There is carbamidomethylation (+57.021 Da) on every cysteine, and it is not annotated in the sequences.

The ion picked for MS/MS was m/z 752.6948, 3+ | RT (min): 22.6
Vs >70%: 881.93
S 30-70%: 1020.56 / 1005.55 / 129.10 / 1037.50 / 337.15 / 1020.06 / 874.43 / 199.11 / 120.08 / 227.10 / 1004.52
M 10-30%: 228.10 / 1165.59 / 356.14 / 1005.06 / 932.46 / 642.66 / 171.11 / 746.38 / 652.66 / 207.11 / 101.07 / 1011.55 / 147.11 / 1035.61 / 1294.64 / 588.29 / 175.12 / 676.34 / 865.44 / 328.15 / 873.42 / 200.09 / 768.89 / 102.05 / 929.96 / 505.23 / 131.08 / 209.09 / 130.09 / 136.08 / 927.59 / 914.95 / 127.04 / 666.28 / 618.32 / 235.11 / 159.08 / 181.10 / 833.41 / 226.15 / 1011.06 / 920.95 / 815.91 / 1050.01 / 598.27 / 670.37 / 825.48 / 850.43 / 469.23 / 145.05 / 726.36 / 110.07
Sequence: GTSFTPEELEKYQQLNSER
Estimated confidence: 0.99
PTMs: none | Molecular formula: C97H150N26O36 | Theoretical neutral mass: 2255.0706 Da | Precursor error: -3.6 ppm | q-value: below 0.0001 | Measured neutral mass: 2255.063 Da | Order taken from the database: G1-T2, S3-F4, E8-L9, N16-E18
Assignments:
* 881.93 = y14^2
* 1037.50 = y8
* 874.43 = y7
* 120.08 = imm(F)
* 228.10 = b3-18
* 1165.59 = y9
* 356.14 = internal PEE
* 932.46 = y15^2
* 746.38 = y6
* 101.07 = imm(Q)
* 1294.64 = y10
* 175.12 = y1
* 328.15 = internal TPE
* 873.42 = y14-17^2
* 768.89 = y12^2
* 102.05 = imm(E)
* 505.23 = y4
* 131.08 = a2
* 136.08 = imm(Y)
* 618.32 = y5
* 159.08 = b2
* 833.41 = y13^2
* 469.23 = internal PEEL
* 726.36 = internal PEELEK

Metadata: Protein cleavage by trypsin. The experiment used Orbitrap Exploris 480 as its mass spectrometer.